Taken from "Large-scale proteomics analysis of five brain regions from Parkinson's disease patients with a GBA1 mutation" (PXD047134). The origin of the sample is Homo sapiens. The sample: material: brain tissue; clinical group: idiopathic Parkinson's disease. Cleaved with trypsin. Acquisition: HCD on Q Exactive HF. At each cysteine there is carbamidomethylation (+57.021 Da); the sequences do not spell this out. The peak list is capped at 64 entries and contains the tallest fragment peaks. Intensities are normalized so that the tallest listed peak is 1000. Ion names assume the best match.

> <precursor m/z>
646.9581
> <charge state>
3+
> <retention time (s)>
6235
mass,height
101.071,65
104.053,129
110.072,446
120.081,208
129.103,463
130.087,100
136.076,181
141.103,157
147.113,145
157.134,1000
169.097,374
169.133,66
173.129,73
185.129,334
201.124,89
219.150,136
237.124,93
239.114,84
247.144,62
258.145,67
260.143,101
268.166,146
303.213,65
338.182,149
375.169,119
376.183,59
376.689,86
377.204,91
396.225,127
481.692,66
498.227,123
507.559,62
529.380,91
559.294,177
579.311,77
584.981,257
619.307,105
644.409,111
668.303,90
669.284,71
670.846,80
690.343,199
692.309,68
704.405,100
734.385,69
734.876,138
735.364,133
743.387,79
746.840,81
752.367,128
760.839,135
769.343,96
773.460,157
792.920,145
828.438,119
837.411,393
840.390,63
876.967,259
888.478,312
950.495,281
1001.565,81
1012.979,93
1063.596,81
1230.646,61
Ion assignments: [(101.071, "imm(Q)"), (104.053, "imm(M)"), (120.081, "imm(F)"), (136.076, "imm(Y)"), (219.150, "a2+"), (247.144, "b2+"), (338.182, "y2+"), (376.183, "b3+"), (668.303, "y5+"), (769.343, "y6+"), (840.390, "y7+")]
Candidate: FVEVMSEYNATQSDYR 90%
Bond coverage: 6 of 15 | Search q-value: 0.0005 | From protein: Syntaxin-1A (STX1A, Q16623) | Position in protein: 127-142 | Protein's organism: Homo sapiens | Measured neutral mass: 1937.852 Da | Order taken from the database: F1-V2, V4-N9, Q12-D14, Y15-R16
Looks chimeric with: AIMKDPDDHTVCHLLFANQTEK [z=4] - y1+ 147.113, b2+ 185.129, y3+ 377.204, b5+ 559.294, y5+ 619.307, y6+ 690.343, y7+ 837.411, y8+ 950.495